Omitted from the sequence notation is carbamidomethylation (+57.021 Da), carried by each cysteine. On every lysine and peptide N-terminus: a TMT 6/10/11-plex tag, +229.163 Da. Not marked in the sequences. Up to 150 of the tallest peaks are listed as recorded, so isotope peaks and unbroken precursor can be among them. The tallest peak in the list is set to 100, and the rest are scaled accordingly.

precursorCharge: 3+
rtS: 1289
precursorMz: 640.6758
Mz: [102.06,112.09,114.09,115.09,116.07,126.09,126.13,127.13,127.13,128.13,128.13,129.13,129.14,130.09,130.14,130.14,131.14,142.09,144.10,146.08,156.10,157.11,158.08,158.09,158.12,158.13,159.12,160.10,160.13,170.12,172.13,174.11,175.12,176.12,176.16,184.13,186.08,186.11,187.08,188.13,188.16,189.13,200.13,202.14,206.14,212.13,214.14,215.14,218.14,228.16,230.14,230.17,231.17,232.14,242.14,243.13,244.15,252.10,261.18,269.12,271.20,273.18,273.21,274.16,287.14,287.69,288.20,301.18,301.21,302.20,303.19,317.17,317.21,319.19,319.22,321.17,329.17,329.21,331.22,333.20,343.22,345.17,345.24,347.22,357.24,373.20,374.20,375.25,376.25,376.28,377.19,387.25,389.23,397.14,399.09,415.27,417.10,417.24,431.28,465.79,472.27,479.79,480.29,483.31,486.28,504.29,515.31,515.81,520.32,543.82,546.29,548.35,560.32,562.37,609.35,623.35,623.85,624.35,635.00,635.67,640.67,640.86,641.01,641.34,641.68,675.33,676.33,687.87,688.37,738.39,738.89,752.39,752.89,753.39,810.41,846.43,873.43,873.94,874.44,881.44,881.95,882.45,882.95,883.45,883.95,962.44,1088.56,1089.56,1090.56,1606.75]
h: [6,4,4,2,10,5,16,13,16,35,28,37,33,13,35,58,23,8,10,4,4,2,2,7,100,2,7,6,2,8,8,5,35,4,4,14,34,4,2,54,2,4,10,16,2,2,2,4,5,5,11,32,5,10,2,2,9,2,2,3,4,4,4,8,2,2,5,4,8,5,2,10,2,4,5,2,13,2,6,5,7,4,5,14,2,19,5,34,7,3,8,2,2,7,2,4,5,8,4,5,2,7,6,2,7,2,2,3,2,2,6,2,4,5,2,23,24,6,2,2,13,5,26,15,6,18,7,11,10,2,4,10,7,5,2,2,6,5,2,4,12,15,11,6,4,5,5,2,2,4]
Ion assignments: 175.12: y1+, 417.24: y3+, 546.29: y4+, 675.33: y5+, 962.44: y8+, 810.41: y12++, 301.21: b1+, 472.27: b3+, 415.27: b4++, 479.79: b5++, 515.31: b6++, 623.35: b8++, 687.87: b9++, 752.39: b10++, 157.11: y1-H2O+, 158.09: y1-NH3+, 287.14: y2-NH3+, 273.21: a1+, 635.00: parent-NH3+++, 640.67: parent+++, 102.06: immonium E, 112.09: immonium R-NH3, 230.17: tag ion, 126.13: tag reporter, 127.13: tag reporter, 127.13: tag reporter, 128.13: tag reporter, 128.13: tag reporter, 129.13: tag reporter, 129.14: tag reporter, 130.14: tag reporter, 130.14: tag reporter, 131.14: tag reporter, 176.12: y1+ M+1, 231.17: tag ion M+1, 480.29: b5++ M+1, 623.85: b8++ M+1, 624.35: b8++ M+2, 641.01: parent+++ M+1, 641.34: parent+++ M+2, 641.68: parent+++ M+3, 676.33: y5+ M+1, 688.37: b9++ M+1, 752.89: b10++ M+1, 753.39: b10++ M+2
What it could be: {"AGNKEATDEELER": 0.99}
PTMs: only the fixed ones
Matched intensity: 46%
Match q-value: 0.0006
Protein: Cullin-4A (Cul4a, Q3TCH7)
Position in protein: 419-431
Precursor neutral mass: 1919.006 Da
Order not fixed by the main ion series: G2-N3, T7-D8, L11-E12

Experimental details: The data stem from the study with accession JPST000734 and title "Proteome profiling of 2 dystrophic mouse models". Organism(s): Mus musculus. Sample conditions: strain: C57BL/6 background; material: tibialis anterior muscle; health: mixed: healthy and Duchenne muscular dystrophy models; time: 80 weeks of age; multiplexed genotypes: wild type, mdx, mdx52 (3 mice each); fraction: IEF fraction 38. The protease here was trypsin. Instrument: Q Exactive (fragmentation by HCD).